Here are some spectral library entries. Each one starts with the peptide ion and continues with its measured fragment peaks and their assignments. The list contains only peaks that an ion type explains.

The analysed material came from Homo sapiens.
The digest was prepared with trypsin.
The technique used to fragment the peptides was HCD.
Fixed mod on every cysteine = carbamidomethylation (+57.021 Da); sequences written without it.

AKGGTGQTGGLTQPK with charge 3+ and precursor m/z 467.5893
<peaks>
129.103 [10000] y1-H2O
130.087 [364] y1-NH3
131.082 [311] internal GT-CO
141.066 [490] internal GT-H2O
143.119 [785] internal GL-CO
147.114 [773] y1
159.077 [1003] internal GT
171.114 [363] internal GL
183.114 [331] b2-NH3
186.089 [335] internal GQ
198.088 [657] internal GGT-H2O
200.141 [1613] b2
212.104 [426] internal QT-H2O
216.099 [911] internal GGT
226.156 [2074] y2-H2O
228.136 [321] y4-H2O^2
230.115 [801] internal QT
244.167 [8677] y2
273.122 [321] internal GGTG
329.186 [530] internal TGGL
342.181 [337] b8-H2O^2
354.217 [850] y3-H2O
355.199 [1432] y3-NH3
372.228 [688] y3
454.248 [286] b6-H2O
472.256 [295] b6
473.275 [5205] y4
582.306 [312] b7-H2O
583.290 [622] b7-NH3
586.359 [1519] y5
600.314 [1335] b7
643.382 [3413] y6
700.402 [4204] y7
783.434 [268] y8-H2O
797.396 [296] b10-H2O
801.450 [1392] y8
</peaks>
How sure: firm